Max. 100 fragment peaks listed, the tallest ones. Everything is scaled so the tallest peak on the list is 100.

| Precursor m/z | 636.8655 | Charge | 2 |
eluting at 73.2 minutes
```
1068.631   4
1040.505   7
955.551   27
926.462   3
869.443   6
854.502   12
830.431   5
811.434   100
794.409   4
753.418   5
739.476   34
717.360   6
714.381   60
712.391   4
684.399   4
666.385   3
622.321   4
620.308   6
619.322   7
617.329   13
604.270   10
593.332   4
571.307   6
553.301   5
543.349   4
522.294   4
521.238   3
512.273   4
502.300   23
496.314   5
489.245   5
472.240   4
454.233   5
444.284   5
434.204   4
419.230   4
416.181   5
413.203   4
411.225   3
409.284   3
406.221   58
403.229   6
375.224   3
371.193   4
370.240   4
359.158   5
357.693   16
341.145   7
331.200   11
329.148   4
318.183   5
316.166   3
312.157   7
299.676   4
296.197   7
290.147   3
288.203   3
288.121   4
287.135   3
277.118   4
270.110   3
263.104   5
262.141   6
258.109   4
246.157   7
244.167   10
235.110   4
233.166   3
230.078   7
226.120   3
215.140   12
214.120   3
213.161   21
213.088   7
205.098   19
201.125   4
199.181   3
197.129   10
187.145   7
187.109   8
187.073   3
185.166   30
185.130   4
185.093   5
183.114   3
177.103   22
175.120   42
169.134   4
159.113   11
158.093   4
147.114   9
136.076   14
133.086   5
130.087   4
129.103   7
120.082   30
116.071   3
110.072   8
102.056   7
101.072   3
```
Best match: GFITDPVVLSPK (prob. 0.99)
Mods: none | Formula: C60H97N13O17 | Precursor error: +3.1 ppm | Bond coverage: 9 of 11 | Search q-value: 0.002 | From protein: Inosine-5'-monophosphate dehydrogenase 2 (IMPDH2, P12268) | Neutral mass: 1271.716 Da | Order taken from the database: G1-F2, P6-V7
Peak assignments:
ion	m/z
Imm-F	120.08
y1-H2O+	129.10
y1-NH3+	130.09
y1+	147.11
a2+	177.10
b2+	205.10
y2+	244.17
int. PVV	296.20
int. DPV	312.16
b3+	318.18
y3+	331.20
y7++	370.24
int. PVVL	409.28
int. DPVV	411.23
int. TDPV	413.20
b4+	419.23
y4+	444.28
int. PVVLS	496.31
y5+	543.35
y7+	739.48
b8-H2O+	811.43
y8+	854.50
y9+	955.55
y10+	1068.63

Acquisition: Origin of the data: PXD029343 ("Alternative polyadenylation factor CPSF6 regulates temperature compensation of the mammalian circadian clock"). Sample organism: Homo sapiens. Experimental condition: strain: U-2 OS; material: cells. Digestion protease: trypsin. Instrument used: Q Exactive HF. Fragmentation used: HCD.